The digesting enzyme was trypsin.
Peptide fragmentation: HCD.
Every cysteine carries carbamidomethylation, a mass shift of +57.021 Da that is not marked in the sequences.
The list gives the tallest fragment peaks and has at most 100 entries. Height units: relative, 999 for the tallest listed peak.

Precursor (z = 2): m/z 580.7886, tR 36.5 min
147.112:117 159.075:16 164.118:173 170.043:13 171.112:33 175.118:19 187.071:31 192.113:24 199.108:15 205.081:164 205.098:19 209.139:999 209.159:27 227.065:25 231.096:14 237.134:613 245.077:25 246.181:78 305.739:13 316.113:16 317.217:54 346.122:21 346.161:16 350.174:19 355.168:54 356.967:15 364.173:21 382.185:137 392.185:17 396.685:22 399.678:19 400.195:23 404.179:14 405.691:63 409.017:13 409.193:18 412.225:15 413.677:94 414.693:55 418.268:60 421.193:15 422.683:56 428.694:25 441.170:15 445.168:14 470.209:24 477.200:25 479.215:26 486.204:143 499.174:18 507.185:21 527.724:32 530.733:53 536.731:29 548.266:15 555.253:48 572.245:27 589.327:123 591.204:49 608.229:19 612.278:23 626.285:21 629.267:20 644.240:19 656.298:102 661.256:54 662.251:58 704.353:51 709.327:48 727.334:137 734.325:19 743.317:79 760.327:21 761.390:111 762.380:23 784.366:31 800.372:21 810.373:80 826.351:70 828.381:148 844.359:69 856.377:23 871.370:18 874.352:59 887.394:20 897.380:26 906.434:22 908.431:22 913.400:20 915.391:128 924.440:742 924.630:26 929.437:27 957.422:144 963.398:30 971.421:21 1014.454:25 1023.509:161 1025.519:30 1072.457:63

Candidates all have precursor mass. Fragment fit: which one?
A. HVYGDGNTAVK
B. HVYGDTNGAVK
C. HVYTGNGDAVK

A, which is HVYGDGNTAVK. Series b and y, matched ions: 18 for A, 15 for B and 12 for C.

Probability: 0.99
Peak annotations: 147.112 (y1), 171.112 (AV internal), 209.139 (a2), 237.134 (b2), 246.181 (y2), 317.217 (y3), 382.185 (b3-H2O), 400.195 (b3), 413.677 (b8-H2O(2+)), 418.268 (y4), 422.683 (b8(2+)), 572.245 (b5), 589.327 (y6), 629.267 (b6), 704.353 (y7), 743.317 (b7), 761.390 (y8), 826.351 (b8-H2O), 844.359 (b8), 887.394 (a9), 897.380 (b9-H2O), 906.434 (y9-H2O), 915.391 (b9), 924.440 (y9), 1014.454 (b10), 1023.509 (y10)